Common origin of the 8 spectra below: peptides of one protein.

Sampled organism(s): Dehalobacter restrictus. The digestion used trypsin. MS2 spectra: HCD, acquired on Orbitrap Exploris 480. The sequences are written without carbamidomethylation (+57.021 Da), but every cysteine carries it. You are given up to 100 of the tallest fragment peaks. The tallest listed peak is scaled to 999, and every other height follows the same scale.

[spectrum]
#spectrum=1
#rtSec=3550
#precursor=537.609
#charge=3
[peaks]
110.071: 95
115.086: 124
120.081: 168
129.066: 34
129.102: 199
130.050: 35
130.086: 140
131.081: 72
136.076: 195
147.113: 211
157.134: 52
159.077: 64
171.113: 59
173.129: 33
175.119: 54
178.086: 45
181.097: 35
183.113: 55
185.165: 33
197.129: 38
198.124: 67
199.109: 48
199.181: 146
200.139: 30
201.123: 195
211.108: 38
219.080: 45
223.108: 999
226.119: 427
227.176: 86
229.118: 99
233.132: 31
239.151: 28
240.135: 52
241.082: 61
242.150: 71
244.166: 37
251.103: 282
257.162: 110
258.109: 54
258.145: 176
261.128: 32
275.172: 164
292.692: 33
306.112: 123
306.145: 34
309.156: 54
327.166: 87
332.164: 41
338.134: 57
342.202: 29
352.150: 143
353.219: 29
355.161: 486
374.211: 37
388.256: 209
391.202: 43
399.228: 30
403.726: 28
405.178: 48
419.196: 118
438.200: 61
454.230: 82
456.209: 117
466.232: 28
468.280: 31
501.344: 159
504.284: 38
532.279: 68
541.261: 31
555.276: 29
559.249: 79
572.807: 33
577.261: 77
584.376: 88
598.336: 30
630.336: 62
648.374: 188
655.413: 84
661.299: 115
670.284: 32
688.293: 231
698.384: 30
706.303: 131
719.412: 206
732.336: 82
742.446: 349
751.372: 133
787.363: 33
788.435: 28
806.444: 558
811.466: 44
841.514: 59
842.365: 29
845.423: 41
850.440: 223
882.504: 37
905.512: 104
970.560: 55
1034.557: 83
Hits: {"SYTPQEVSAM[+15.9949]ILQK": 0.99}
Marked peaks: 129.102 y1-18, 130.086 y1-17, 131.081 internal SA-28, 136.076 imm Y, 147.113 y1, 159.077 internal SA, 171.113 internal TP-28, 181.097 internal TP-18, 198.124 internal PQ-28, 199.109 internal TP, 199.181 internal IL-28, 201.123 internal EV-28, 211.108 internal EV-18, 219.080 internal AM[+15.9949], 223.108 a2, 226.119 internal PQ, 227.176 internal IL, 229.118 internal EV, 233.132 internal M[+15.9949]I-28, 242.150 internal LQ, 251.103 b2, 257.162 y2-18, 258.109 internal QE, 258.145 y2-17, 261.128 internal M[+15.9949]I, 275.172 y2, 306.112 internal SAM[+15.9949], 309.156 internal TPQ-18, 327.166 internal TPQ, 332.164 internal AM[+15.9949]I, 352.150 b3, 355.161 internal PQE, 374.211 internal M[+15.9949]IL, 388.256 y3, 403.726 y7^2, 405.178 internal VSAM[+15.9949], 419.196 internal SAM[+15.9949]I, 454.230 internal PQEV, 456.209 internal TPQE, 501.344 y4, 541.261 internal PQEVS, 559.249 b5-18, 572.807 y10-18^2, 577.261 b5, 584.376 y5-64, 598.336 y11-64^2, 630.336 y11^2, 648.374 y5, 655.413 y6-64, 688.293 b6-18, 706.303 b6, 719.412 y6, 742.446 y7-64, 787.363 b7-18, 788.435 y7-18, 806.444 y7, 841.514 y8-64, 905.512 y8, 970.560 y9-64, 1034.557 y9

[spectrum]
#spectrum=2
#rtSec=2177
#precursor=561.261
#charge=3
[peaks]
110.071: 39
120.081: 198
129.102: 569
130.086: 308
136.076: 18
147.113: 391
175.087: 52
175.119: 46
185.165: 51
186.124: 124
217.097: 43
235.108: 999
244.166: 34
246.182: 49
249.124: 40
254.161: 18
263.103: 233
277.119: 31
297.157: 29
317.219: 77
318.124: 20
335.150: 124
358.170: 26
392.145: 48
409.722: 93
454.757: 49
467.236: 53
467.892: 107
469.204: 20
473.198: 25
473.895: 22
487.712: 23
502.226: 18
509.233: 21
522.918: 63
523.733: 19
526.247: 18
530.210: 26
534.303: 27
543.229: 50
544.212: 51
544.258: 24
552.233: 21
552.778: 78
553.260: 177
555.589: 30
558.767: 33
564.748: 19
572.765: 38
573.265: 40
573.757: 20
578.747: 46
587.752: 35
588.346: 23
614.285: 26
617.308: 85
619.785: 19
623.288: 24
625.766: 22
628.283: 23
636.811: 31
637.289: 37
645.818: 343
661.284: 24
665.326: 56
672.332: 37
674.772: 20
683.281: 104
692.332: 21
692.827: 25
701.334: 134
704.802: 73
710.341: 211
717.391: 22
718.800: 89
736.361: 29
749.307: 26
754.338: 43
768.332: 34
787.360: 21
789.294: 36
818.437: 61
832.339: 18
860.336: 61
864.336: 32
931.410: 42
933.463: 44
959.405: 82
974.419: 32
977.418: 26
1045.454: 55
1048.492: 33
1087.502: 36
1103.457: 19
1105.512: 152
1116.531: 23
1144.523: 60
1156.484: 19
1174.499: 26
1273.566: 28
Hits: {"DFEGKGDDTERDAVK": 0.99}
Marked peaks: 120.081 imm F, 129.102 y1-18, 130.086 y1-17, 147.113 y1, 186.124 internal GK, 235.108 a2, 246.182 y2, 249.124 internal FE-28, 263.103 b2, 277.119 internal FE, 317.219 y3, 358.170 internal GKGD, 392.145 b3, 409.722 y7^2, 467.236 y8^2, 473.895 y13^3, 502.226 internal DTER, 522.918 y14^3, 544.258 y10-18^2, 553.260 y10^2, 555.589 parent-17^3, 588.346 y5, 617.308 y11^2, 625.766 b11^2, 636.811 y12-18^2, 645.818 y12^2, 674.772 b12-17^2, 683.281 b12^2, 701.334 y13-18^2, 710.341 y13^2, 717.391 y6, 718.800 b13^2, 749.307 b7, 768.332 b14^2, 818.437 y7, 864.336 b8, 933.463 y8, 1048.492 y9, 1087.502 y10-18, 1105.512 y10

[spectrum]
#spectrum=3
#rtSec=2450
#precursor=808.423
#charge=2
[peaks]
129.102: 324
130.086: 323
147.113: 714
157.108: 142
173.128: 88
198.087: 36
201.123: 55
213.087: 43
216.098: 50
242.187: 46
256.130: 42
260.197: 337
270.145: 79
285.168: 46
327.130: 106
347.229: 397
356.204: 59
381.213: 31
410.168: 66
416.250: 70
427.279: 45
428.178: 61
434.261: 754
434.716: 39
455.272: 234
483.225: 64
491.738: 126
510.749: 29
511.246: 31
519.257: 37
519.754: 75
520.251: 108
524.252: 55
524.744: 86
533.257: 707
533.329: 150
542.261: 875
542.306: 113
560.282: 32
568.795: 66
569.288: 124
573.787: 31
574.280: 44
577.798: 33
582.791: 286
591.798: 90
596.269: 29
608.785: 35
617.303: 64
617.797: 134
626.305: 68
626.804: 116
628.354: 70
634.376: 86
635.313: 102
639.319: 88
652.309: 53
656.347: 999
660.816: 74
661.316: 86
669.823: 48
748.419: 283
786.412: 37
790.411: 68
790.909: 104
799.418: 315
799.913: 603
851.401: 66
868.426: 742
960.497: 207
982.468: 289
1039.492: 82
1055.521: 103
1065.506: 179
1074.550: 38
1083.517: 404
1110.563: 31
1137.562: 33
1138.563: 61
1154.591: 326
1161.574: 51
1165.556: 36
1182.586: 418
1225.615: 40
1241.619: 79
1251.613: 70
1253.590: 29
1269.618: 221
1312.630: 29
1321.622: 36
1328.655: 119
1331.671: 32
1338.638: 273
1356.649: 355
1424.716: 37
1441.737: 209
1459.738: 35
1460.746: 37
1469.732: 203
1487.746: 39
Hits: {"RQAVSNPDNTVSSIK": 0.99}
Marked peaks: 129.102 y1-18, 130.086 y1-17, 147.113 y1, 173.128 internal TV-28, 198.087 internal NT-18, 201.123 internal TV, 213.087 internal PD, 216.098 internal NT, 242.187 y2-18, 260.197 y2, 285.168 b2, 327.130 internal NPD, 347.229 y3, 356.204 b3, 416.250 y4-18, 427.279 a4, 428.178 internal PDNT, 434.261 y4, 434.716 b8^2, 455.272 b4, 483.225 b9-17^2, 491.738 b9^2, 533.257 b10-18^2, 533.329 y5, 542.261 b10^2, 542.306 b5, 582.791 b11-18^2, 591.798 b11^2, 626.305 b12-18^2, 626.804 b12-17^2, 628.354 a6, 634.376 y6, 635.313 b12^2, 639.319 b6-17, 656.347 b6, 669.823 b13-18^2, 748.419 y7, 799.418 parent-18^2, 799.913 parent-17^2, 851.401 b8-17, 868.426 b8, 960.497 y9, 982.468 b9, 1055.521 a10, 1065.506 b10-18, 1074.550 y10, 1083.517 b10, 1154.591 a11, 1161.574 y11, 1165.556 b11-17, 1182.586 b11, 1241.619 a12, 1251.613 b12-18, 1269.618 b12, 1328.655 a13, 1331.671 y13, 1338.638 b13-18, 1356.649 b13, 1441.737 y14-18, 1459.738 y14, 1460.746 y14+i, 1469.732 b14

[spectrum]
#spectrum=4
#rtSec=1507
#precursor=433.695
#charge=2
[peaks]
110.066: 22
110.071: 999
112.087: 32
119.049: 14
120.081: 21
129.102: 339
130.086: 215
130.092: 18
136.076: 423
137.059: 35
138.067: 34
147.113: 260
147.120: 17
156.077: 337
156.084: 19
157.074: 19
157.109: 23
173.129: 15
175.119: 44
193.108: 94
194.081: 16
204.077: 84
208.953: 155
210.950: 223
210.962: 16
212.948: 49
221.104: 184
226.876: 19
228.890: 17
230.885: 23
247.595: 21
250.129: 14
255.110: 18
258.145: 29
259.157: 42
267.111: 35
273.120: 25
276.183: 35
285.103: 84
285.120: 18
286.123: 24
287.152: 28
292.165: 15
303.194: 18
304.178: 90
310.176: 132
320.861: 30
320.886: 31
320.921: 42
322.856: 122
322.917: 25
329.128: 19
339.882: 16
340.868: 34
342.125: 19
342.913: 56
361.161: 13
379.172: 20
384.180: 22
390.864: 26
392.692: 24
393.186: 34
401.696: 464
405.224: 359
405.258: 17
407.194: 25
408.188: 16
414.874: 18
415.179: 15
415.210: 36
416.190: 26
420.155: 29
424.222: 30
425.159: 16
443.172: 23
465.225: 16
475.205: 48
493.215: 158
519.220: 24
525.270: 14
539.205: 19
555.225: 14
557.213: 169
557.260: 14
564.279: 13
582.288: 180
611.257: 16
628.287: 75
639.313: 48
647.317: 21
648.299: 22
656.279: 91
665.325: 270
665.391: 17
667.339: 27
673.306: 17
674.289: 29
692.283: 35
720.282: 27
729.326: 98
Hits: {"HM[+15.9949]GTNYK": 0.99}
Marked peaks: 110.071 imm H, 129.102 y1-18, 130.086 y1-17, 136.076 imm Y, 147.113 y1, 221.104 b2-64, 255.110 internal GTN-18, 273.120 internal GTN, 285.103 b2, 292.165 y2-18, 310.176 y2, 342.125 b3, 379.172 b4-64, 401.696 parent-64^2, 407.194 y3-17, 415.179 a4, 420.155 internal M[+15.9949]GTN, 424.222 y3, 425.159 b4-18, 443.172 b4, 493.215 b5-64, 525.270 y4, 539.205 b5-18, 557.213 b5, 564.279 y5-18, 582.288 y5, 656.279 b6-64, 665.325 y6-64, 692.283 a6, 720.282 b6, 729.326 y6

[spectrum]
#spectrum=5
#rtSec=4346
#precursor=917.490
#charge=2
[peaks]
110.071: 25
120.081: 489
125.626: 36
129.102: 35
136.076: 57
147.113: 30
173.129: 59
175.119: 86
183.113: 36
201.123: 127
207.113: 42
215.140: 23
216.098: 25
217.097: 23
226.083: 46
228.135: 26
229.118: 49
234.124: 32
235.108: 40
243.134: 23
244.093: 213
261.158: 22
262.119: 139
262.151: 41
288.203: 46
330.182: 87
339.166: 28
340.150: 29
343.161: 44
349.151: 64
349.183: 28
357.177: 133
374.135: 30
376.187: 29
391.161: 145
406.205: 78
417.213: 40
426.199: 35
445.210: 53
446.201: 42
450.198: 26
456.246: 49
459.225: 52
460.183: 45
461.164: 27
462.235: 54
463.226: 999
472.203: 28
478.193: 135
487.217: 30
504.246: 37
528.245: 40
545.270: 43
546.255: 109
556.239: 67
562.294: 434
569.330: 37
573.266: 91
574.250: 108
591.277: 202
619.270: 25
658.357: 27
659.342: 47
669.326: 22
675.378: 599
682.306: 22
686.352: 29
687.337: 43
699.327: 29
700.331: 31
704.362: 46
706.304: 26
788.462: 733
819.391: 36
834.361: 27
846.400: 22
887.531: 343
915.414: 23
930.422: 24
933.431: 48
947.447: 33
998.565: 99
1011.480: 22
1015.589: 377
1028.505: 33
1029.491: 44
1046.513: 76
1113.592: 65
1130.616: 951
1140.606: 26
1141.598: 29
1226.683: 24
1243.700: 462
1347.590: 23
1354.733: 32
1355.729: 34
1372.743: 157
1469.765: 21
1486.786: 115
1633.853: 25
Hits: {"LSFNEIDQVILVGGSSR": 0.99}
Marked peaks: 120.081 imm F, 173.129 a2, 175.119 y1, 183.113 b2-18, 201.123 b2, 207.113 internal SF-28, 215.140 internal EI-28, 216.098 internal NE-28, 217.097 internal SF-18, 226.083 internal NE-18, 228.135 internal QV, 229.118 internal ID, 234.124 internal FN-28, 235.108 internal SF, 243.134 internal EI, 244.093 internal NE, 262.119 internal FN, 262.151 y2, 330.182 b3-18, 339.166 internal NEI-18, 343.161 internal DQV, 349.151 internal SFN, 349.183 y3, 357.177 internal NEI, 391.161 internal FNE, 406.205 y4, 445.210 b4-17, 446.201 y5-17, 456.246 internal IDQV, 462.235 b4, 463.226 y5, 472.203 internal NEID, 478.193 internal SFNE, 504.246 internal FNEI, 545.270 y6-17, 562.294 y6, 573.266 b5-18, 574.250 b5-17, 591.277 b5, 658.357 y7-17, 675.378 y7, 686.352 b6-18, 687.337 b6-17, 704.362 b6, 788.462 y8, 819.391 b7, 887.531 y9, 930.422 b8-17, 947.447 b8, 998.565 y10-17, 1015.589 y10, 1028.505 b9-18, 1029.491 b9-17, 1046.513 b9, 1113.592 y11-17, 1130.616 y11, 1141.598 b10-18, 1226.683 y12-17, 1243.700 y12, 1354.733 b12-17, 1355.729 b12-17+i, 1372.743 y13, 1469.765 y14-17, 1486.786 y14, 1633.853 y15

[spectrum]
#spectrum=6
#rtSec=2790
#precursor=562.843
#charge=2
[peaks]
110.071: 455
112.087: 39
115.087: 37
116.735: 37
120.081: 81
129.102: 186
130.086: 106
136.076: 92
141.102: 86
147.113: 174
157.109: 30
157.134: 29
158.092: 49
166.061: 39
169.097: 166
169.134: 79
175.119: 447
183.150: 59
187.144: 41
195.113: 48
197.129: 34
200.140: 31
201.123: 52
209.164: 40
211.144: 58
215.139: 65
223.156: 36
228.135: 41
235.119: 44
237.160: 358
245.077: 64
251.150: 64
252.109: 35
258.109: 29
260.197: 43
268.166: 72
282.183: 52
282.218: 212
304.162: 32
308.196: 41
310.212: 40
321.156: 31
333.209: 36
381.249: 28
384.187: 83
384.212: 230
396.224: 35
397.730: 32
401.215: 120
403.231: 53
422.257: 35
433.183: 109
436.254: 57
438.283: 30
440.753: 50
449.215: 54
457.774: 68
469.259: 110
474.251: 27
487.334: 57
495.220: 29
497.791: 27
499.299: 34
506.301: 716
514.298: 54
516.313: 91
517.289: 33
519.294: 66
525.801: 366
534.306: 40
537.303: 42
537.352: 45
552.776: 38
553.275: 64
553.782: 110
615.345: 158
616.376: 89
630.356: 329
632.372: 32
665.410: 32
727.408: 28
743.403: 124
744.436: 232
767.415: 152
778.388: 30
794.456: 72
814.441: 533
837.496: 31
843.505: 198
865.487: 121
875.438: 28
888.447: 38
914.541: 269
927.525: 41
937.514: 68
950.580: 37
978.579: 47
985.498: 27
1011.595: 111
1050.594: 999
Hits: {"IPAVQEAIKR": 0.99}
Marked peaks: 112.087 imm R-17, 157.109 y1-18, 158.092 y1-17, 175.119 y1, 183.150 a2, 211.144 b2, 268.166 internal PAV, 282.183 b3, 381.249 b4, 396.224 internal PAVQ, 422.257 y7^2, 457.774 y8^2, 487.334 y4, 497.791 y9-17^2, 506.301 y9^2, 616.376 y5, 727.408 y6-17, 744.436 y6, 843.505 y7, 914.541 y8, 1011.595 y9

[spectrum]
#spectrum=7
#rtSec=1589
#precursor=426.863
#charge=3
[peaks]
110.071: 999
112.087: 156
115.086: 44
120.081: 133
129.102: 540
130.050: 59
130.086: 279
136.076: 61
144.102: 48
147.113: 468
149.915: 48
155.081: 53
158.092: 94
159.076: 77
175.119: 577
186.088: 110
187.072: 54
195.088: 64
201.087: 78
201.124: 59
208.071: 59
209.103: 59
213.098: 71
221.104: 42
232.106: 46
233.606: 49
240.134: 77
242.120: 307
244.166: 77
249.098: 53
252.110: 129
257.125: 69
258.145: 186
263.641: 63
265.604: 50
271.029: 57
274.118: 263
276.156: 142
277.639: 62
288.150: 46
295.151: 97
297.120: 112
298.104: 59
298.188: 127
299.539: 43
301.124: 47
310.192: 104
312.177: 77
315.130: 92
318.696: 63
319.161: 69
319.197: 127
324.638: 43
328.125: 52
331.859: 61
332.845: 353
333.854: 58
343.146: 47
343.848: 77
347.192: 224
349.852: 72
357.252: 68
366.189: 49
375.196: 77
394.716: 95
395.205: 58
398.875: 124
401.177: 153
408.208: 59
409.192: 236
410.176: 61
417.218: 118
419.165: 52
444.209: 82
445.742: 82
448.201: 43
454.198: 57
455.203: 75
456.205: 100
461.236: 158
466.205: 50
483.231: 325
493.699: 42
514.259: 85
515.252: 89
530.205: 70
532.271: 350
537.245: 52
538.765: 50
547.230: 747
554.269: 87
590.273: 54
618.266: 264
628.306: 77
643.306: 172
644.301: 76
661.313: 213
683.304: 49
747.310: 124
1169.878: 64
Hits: {"M[+15.9949]RQDAEANAEK": 0.99}
Marked peaks: 112.087 imm R-17, 129.102 y1-18, 130.086 y1-17, 147.113 y1, 257.125 internal ANA, 258.145 y2-18, 265.604 b4-17^2, 274.118 b4^2, 276.156 y2, 301.124 b5-17^2, 315.130 internal QDA, 347.192 y3, 444.209 y4-17, 461.236 y4, 483.231 b4-64, 493.699 b9-17^2, 514.259 y5-18, 530.205 b4-17, 532.271 y5, 547.230 b4, 554.269 b5-64, 590.273 a5, 618.266 b5, 643.306 y6-18, 661.313 y6, 747.310 b6

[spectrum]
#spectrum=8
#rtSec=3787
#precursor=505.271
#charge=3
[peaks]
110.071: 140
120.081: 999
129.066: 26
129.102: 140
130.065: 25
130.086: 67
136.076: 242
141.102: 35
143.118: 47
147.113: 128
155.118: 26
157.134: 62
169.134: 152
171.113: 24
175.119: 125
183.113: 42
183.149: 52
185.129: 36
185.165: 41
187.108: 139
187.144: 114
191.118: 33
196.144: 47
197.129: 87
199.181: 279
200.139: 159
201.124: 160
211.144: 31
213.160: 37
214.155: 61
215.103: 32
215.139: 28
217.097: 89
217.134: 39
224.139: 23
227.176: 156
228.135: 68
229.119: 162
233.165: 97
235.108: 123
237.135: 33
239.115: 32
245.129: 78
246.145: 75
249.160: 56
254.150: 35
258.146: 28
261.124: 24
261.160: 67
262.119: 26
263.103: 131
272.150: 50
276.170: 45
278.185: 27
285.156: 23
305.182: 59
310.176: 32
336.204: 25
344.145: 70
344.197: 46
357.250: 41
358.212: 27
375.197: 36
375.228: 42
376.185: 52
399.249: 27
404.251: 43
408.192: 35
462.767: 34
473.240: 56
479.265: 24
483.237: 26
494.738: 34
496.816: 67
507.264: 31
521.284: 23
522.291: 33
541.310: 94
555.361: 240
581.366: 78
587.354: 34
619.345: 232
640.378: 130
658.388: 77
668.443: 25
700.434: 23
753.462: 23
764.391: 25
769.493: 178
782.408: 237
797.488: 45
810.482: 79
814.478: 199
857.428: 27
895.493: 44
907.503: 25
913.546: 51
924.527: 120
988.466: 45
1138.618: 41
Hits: {"FDIDVNGIVHVSAK": 0.99}
Marked peaks: 110.071 imm H, 120.081 imm F, 129.102 y1-18, 130.086 y1-17, 147.113 y1, 200.139 y2-18, 201.124 y2-17, 235.108 a2, 258.146 internal VSA, 263.103 b2, 285.156 internal NGI, 305.182 y3, 336.204 internal VHV, 344.145 internal DID, 376.185 b3, 404.251 y4, 462.767 y9^2, 541.310 y5, 640.378 y6, 753.462 y7, 810.482 y8, 907.503 y9-17, 924.527 y9, 1138.618 y11

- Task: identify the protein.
  Chaperone protein DnaK (dnaK, A0A857DFR9).

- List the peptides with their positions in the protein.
  RQAVSNPDNTVSSIK (56-70), HMGTNYK (72-78), SYTPQEVSAMILQK (85-98), LSFNEIDQVILVGGSSR (300-316), IPAVQEAIKR (317-326), FDIDVNGIVHVSAK (447-460), MRQDAEANAEK (486-496), DFEGKGDDTERDAVK (523-537).

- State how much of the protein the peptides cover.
  Sequence coverage is 17% (103 of 619 residues).